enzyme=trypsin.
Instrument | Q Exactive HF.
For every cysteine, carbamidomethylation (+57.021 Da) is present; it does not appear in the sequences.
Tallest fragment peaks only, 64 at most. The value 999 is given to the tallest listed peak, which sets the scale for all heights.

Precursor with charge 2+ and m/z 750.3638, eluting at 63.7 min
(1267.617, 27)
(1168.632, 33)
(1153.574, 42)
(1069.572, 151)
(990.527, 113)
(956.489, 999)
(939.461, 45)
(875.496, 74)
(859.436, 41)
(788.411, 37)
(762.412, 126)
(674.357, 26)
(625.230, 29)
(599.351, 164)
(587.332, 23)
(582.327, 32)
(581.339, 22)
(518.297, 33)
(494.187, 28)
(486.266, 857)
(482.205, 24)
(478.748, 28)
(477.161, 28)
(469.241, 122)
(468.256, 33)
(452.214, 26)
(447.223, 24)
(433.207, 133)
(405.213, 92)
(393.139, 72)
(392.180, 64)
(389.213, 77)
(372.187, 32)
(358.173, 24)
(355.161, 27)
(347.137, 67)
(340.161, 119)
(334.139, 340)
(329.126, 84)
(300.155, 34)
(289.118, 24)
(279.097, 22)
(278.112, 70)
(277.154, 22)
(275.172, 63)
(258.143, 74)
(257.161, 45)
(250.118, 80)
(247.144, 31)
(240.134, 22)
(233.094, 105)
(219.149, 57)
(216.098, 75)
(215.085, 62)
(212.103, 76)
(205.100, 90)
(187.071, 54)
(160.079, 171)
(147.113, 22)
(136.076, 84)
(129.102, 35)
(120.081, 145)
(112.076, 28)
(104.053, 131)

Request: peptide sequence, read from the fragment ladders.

The precursor m/z of 750.3638 at charge 2+ translates to a neutral mass of 1498.713 Da.

y series, read from the C-terminus, beginning at water plus a proton (19.018):
y1 147.113: +128.095 = K
y2 275.172: +128.059 = Q
y3 389.213: +114.041 = N
y4 486.266: +97.053 = P
y5 599.351: +113.085 = L/I
y6 762.412: +163.061 = Y
y7 875.496: +113.084 = L/I
y8 990.527: +115.031 = D
y9 1153.574: +163.047 = Y
y10 1267.617: +114.043 = N
From: last y ion; to: whole peptide (MH+); difference: 232.10 = a gap (could be M + T, in either order)

We read the b series from the N-terminus, starting from a proton (1.007):
b2 233.094: +232.087 = a gap (could be M + T, in either order)
b3 347.137: +114.043 = N
b5 625.230: +278.093 = a gap (could be D + Y, or F + M, or M + M(+15.99), in either order)

These steps get as far as [232.087 Da]NYDLYLPNQK, leaving the gaps open. Read L as L or I.

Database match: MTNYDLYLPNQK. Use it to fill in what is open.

232.087 = MT (calculated 232.088)
Whole peptide: calculated 1498.713 Da, measured 1498.713.

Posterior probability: 99%
Explained peaks:
486.266: y4
599.351: y5
104.053: imm M
762.412: y6
469.241: y4-NH3
340.161: internal PNQ
990.527: y8
233.094: b2
205.100: a2
136.076: imm Y
329.126: b3-H2O
250.118: internal NY-CO
389.213: y3
212.103: internal PN
216.098: internal TN
875.496: y7
258.143: y2-NH3
393.139: internal NYD
278.112: internal NY
347.137: b3
392.180: internal YDL
275.172: y2
215.085: b2-H2O
257.161: y2-H2O
1153.574: y9
129.102: y1-H2O
468.256: y4-H2O
582.327: y5-NH3
372.187: y3-NH3
625.230: b5
494.187: internal TNYD
1267.617: y10
277.154: internal LY
147.113: y1
279.097: internal YD